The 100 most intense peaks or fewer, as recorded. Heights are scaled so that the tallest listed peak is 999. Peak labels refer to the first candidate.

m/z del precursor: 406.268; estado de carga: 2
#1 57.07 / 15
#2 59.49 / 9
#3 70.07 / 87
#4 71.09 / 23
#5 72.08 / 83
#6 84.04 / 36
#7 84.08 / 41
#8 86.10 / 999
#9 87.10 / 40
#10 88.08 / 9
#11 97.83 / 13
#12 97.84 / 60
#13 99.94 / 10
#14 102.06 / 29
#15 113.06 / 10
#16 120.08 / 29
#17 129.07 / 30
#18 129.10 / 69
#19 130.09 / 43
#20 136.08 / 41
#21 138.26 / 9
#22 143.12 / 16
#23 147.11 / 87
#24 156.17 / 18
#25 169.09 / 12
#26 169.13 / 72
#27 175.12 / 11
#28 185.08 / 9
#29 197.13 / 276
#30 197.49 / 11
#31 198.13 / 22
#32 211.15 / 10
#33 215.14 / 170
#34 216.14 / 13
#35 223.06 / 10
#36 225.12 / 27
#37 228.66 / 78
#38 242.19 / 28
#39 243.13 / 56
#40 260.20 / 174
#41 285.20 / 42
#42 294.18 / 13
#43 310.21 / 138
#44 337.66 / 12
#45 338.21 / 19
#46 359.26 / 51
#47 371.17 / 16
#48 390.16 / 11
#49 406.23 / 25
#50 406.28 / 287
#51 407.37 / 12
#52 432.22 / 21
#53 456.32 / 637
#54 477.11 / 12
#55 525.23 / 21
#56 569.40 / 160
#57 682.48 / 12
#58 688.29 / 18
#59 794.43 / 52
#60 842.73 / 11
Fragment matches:
m/z 70.07: imm. P
m/z 72.08: imm. V
m/z 84.04: imm. E-H2O
m/z 84.08: imm. K-NH3
m/z 86.10: imm. L/I
m/z 87.10: imm. L/I isotope
m/z 102.06: a1
m/z 129.10: y1-H2O
m/z 130.09: y1-NH3
m/z 147.11: y1
m/z 169.13: int(PV-CO)
m/z 197.13: int(PV)
m/z 198.13: int(PV) isotope
m/z 211.15: int(LP)
m/z 215.14: a2
m/z 216.14: a2 isotope
m/z 225.12: b2-H2O
m/z 228.66: y4 2+
m/z 242.19: y2-H2O
m/z 243.13: b2
m/z 260.20: y2
m/z 285.20: y5 2+
m/z 310.21: int(LPV)
m/z 338.21: b3-H2O
m/z 359.26: y3
m/z 456.32: y4
m/z 569.40: y5
m/z 682.48: y6
Interpretation: EILPVLK
Probability: 99%
PTMs: none; Theoretical neutral mass: 810.5215 Da; Intensity explained: 80%; Bond coverage: 6 of 6; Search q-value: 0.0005; Species: Flavobacterium johnsoniae; Precursor neutral mass: 810.521 Da

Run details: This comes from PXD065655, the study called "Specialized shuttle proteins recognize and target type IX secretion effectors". The origin of the sample is Flavobacterium johnsoniae. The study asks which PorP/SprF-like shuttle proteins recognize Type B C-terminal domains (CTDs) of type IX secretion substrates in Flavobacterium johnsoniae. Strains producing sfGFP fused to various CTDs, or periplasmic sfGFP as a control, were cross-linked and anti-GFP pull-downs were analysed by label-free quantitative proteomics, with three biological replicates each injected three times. Sample details: strain: CJ1827 (streptomycin-resistant derivative of ATCC 17061); material: cell lysate; medium: Casitone Yeast Extract (CYE); extract: anti-GFP co-immunoprecipitation after DSSO cross-linking. Digestion was done with trypsin. The experiment used Q Exactive Plus as its mass spectrometer. Fragments with a clear isotope pattern were recalculated as singly charged ions.